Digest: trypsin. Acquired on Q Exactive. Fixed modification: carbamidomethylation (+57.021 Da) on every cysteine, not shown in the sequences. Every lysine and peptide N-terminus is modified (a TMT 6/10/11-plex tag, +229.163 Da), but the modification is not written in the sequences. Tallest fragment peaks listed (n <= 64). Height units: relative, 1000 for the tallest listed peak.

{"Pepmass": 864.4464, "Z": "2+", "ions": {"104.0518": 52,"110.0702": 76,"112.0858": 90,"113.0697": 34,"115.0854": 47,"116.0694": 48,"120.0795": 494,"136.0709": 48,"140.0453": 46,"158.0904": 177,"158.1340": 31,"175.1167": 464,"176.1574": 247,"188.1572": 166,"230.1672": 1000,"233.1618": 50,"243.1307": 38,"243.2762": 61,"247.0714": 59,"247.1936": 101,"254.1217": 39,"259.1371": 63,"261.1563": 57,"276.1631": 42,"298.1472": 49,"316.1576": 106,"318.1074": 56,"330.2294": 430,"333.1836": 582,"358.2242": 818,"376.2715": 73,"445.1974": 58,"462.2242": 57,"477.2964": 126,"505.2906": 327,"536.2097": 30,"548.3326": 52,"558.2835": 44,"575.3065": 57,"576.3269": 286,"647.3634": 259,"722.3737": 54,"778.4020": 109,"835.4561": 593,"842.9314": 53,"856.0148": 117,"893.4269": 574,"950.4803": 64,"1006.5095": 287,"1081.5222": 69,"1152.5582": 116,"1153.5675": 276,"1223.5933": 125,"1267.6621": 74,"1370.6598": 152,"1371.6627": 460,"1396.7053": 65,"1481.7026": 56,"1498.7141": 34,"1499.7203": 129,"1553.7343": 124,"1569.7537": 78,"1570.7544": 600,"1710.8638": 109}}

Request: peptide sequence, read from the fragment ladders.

Precursor at m/z 864.4464 and 2+, hence neutral mass 1726.878 Da.

y series, C-terminal residue first, counted from water plus a proton (19.018):
y1 175.1167: +156.0989 = R
y2 276.1631: +101.0464 = T
y3 333.1836: +57.0205 = G
y4 462.2242: +129.0406 = E
y5 575.3065: +113.0823 = L/I
y6 722.3737: +147.0672 = F
y7 835.4561: +113.0824 = L/I
y8 950.4803: +115.0242 = D
y9 1081.5222: +131.0419 = M
y10 1152.5582: +71.0360 = A
y11 1223.5933: +71.0351 = A
y12 1370.6598: +147.0665 = F
MH+ exceeds the last y ion by 357.23, corresponding to Q with the terminal +229.16

The b ladder begins at 1.007 (a proton) and is read from the N-terminus:
b1 358.2242: +357.2169 = Q with the terminal +229.16
b2 505.2906: +147.0664 = F
b3 576.3269: +71.0363 = A
b4 647.3634: +71.0365 = A
b5 778.4020: +131.0386 = M
b6 893.4269: +115.0249 = D
b7 1006.5095: +113.0826 = L/I
b8 1153.5675: +147.0580 = F

Spectrum assigned to QFAAMDLFLEGTR (calc. 1726.892 Da). Telling L from I takes more than these masses.

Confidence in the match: 0.99
Explained peaks: 230.1672 [tag ion], 358.2242 [b(1)+], 835.4561 [y(7)+], 333.1836 [y(3)+], 893.4269 [b(6)+], 120.0795 [F immonium], 175.1167 [y(1)+], 330.2294 [a(1)+], 505.2906 [b(2)+], 1006.5095 [b(7)+], 576.3269 [b(3)+], 1153.5675 [b(8)+], 647.3634 [b(4)+], 158.0904 [y(1)-NH3+], 1370.6598 [y(12)+], 477.2964 [a(2)+], 1223.5933 [y(11)+], 1152.5582 [y(10)+], 778.4020 [b(5)+], 316.1576 [y(3)-NH3+], 112.0858 [R-NH3 immonium], 1081.5222 [y(9)+], 950.4803 [y(8)+], 259.1371 [y(2)-NH3+], 247.0714 [int. MD], 445.1974 [y(4)-NH3+], 575.3065 [y(5)+], 462.2242 [y(4)+], 261.1563 [int. LF], 318.1074 [int. AMD], 722.3737 [y(6)+], 548.3326 [a(3)+], 104.0518 [M immonium], 233.1618 [int. LF-CO], 558.2835 [y(5)-NH3+], 276.1631 [y(2)+], 243.1307 [int. LE]